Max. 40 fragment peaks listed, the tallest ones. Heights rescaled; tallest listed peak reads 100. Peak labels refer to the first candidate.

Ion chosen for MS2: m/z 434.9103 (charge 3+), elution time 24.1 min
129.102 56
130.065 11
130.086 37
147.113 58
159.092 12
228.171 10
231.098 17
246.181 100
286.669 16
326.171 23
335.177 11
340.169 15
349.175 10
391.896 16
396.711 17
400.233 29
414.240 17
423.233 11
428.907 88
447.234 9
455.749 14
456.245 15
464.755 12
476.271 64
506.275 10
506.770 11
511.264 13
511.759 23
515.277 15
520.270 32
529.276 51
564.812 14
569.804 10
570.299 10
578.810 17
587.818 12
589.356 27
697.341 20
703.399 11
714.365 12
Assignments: 246.181 is y2 | 428.907 is parent-H2O+++ | 476.271 is y4 | 147.113 is y1 | 129.102 is y1-H2O | 529.276 is b8++ | 130.086 is y1-NH3 | 520.270 is b8-H2O++ | 589.356 is y5 | 697.341 is b5-NH3 | 231.098 is internal TE | 578.810 is b9++ | 391.896 is y9+++ | 286.669 is y5-NH3++ | 456.245 is b7-NH3++ | 455.749 is b7-H2O++ | 464.755 is b7++ | 714.365 is b5 | 159.092 is imm. W | 703.399 is y6 | 228.171 is y2-H2O | 349.175 is b5-NH3++ | 569.804 is b9-H2O++ | 570.299 is b9-NH3++
Rank 1: ERKWNLTEVK
Conf.: very strong
Modified residues: none
Formula: C58H95N17O17
Intensity explained: 75%
Bonds covered: 7 of 9
Precursor neutral mass: 1301.709 Da
Order taken from the database: R2-W4

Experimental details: Fragmentation | HCD. The peptides are synthetic standards.